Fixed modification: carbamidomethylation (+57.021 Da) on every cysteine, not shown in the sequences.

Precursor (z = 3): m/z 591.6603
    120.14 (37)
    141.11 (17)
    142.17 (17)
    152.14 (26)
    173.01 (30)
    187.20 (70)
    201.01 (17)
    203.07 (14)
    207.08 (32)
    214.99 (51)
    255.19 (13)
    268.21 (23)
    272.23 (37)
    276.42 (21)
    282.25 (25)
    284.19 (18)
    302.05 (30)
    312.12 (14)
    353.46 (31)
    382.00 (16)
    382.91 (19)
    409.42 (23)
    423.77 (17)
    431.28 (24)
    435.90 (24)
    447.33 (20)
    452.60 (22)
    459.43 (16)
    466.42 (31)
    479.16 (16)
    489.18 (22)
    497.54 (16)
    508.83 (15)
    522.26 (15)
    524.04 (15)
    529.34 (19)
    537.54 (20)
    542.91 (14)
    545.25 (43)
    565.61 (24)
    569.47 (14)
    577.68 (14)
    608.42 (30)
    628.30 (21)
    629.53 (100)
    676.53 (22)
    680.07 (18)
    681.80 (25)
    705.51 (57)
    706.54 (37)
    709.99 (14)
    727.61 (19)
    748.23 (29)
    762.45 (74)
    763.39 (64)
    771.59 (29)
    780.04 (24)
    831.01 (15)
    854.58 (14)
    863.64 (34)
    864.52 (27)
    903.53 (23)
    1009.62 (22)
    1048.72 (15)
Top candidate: ITAETPIALTGPAAGHPR
How sure: secure, 99%
Error: +0.6 ppm | Source protein: dTDP-glucose 4,6-dehydratase (TK0001_2648, A0A2N9AQ30) | Location: 189-206 | Organism: Methylorubrum extorquens
Ions assigned: {"a2": 187.20, "b2": 214.99, "y2-NH3": 255.19, "b3-H2O": 268.21, "y2": 272.23, "y7^2+": 353.46, "y3": 409.42, "y4": 466.42, "y10^2+": 489.18, "b10-H2O^2+": 497.54, "y5": 537.54, "y6": 608.42, "y13^2+": 629.53, "y14^2+": 680.07, "y7": 705.51, "y8": 762.45, "y16^2+": 780.04, "y9": 863.64}

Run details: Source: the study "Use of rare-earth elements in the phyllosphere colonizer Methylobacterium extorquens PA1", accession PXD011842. Taxon: Methylorubrum extorquens PA1. The proteins underwent trypsin digestion. These are HCD spectra acquired on Orbitrap Fusion. Fragment tolerance: 0.5 m/z.